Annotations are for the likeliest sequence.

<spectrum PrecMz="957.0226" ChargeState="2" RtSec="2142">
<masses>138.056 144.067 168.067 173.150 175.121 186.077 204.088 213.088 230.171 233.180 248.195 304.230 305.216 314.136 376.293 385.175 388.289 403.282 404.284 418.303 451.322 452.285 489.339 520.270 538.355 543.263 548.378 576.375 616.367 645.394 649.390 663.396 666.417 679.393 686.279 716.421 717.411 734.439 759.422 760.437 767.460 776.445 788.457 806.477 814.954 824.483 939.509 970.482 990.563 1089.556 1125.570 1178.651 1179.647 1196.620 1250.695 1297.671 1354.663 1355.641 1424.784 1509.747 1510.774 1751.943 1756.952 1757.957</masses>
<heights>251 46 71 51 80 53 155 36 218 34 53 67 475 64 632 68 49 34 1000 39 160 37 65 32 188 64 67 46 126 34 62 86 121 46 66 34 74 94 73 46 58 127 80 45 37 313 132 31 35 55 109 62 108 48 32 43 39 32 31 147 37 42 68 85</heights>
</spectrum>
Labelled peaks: 451.322 (y1 +K[+304.2071]) | 538.355 (y2 +S) | 666.417 (y3 +Q) | 767.460 (y4 +T) | 824.483 (y5 +G) | 939.509 (y6 +D) | 1196.620 (y8 +AW) | 1297.671 (y9 +T) | 1509.747 (y11 +PD) | 404.284 (b1 +[+304.2071]-V) | 616.367 (b3 +PD) | 717.411 (b4 +T) | 788.457 (b5 +A) | 1089.556 (b7 +WD) | 649.390 (y3-NH3) | 806.477 (y5-H2O) | 376.293 (a1) | 213.088 (int. PD) | 314.136 (int. PDT) | 385.175 (int. PDTA) | 686.279 (int. PDTAWD) | 305.216 (intact tag)
Peptide call: [+304.2071]-VPDTAWDGTQSK[+304.2071] (99%)
Explained intensity: 59%
Cleavages seen: 10 of 11
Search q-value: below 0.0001

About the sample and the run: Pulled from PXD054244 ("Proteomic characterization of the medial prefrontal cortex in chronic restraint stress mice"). Species sampled: Mus musculus. The proteins were cleaved with trypsin. Instrument = Orbitrap Fusion Lumos.